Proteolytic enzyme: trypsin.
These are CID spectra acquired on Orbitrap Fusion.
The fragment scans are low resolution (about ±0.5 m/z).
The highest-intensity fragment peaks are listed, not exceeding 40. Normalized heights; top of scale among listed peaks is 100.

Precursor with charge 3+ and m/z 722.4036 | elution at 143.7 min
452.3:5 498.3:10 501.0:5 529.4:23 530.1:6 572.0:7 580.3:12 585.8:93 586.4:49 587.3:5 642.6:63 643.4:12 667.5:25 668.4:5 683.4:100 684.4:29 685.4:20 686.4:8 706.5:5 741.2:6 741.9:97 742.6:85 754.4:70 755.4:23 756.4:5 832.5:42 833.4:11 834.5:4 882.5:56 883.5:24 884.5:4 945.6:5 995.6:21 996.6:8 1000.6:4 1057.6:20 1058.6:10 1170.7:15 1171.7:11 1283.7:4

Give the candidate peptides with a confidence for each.
[TMT6plex]-NEIVFPAGILQAPFYTR
How sure: 99%
Not ruled out: nothing close

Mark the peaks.
683.4	y5
741.9	b12^2+
585.8	b9^2+
754.4	y6
642.6	b10^2+
882.5	y7
832.5	b5
684.4	y5 isotope
667.5	y12^2+ or b4-H2O
883.5	y7 isotope
755.4	y6 isotope
529.4	b8^2+
995.6	y8
1057.6	b8
1170.7	b9
1171.7	b9 isotope
833.4	b5 isotope
498.3	y8^2+
1058.6	b8 isotope
996.6	y8 isotope
741.2	y13^2+
945.6	b15^2+
706.5	b11^2+
501.0	b7^2+
1283.7	b10
1000.6	b7